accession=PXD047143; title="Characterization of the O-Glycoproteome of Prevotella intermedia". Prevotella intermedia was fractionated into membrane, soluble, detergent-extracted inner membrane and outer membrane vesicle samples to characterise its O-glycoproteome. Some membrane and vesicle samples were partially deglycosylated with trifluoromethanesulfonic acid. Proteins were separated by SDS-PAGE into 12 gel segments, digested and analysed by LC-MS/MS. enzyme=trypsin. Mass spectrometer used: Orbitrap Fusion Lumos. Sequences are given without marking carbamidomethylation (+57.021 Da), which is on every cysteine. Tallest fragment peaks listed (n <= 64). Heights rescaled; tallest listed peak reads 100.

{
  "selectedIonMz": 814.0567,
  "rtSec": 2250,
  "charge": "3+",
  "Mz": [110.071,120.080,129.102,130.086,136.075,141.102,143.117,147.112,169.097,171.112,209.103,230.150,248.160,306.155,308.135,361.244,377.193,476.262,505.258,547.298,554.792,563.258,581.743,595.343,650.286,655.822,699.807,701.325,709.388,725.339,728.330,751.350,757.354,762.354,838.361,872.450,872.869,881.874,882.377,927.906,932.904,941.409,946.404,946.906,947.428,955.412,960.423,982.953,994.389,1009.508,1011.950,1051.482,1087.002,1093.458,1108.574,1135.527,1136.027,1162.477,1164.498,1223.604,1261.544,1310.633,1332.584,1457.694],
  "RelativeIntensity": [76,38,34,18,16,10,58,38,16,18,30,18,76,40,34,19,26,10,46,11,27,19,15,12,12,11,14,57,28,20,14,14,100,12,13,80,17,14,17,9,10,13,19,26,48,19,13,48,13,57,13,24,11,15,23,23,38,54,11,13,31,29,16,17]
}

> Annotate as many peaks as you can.
ion	m/z
immonium H	110.07
immonium F	120.08
y1-18	129.10
y1-17	130.09
immonium Y	136.08
int PA-28	141.10
a2	143.12
y1	147.11
int PA	169.10
b2	171.11
int AH	209.10
y2-18	230.15
y2	248.16
int PAH	306.16
y3	361.24
int PAHA	377.19
b5	476.26
y8^2	505.26
b6	547.30
y9^2	554.79
int PAHAGE	563.26
y5	595.34
y11^2	655.82
y6	709.39
y20^3	757.35
y7	872.45
y16^2	947.43
y17^2	982.95
y8	1009.51
y18^2	1051.48
y19^2	1087.00
y9	1108.57
y20^2	1135.53
y20^2 M+1	1136.03
y10	1223.60
y11	1310.63
b13	1332.58
y12	1457.69

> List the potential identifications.
1. AVPAHAGESYFSDVHYNSFITK (99%)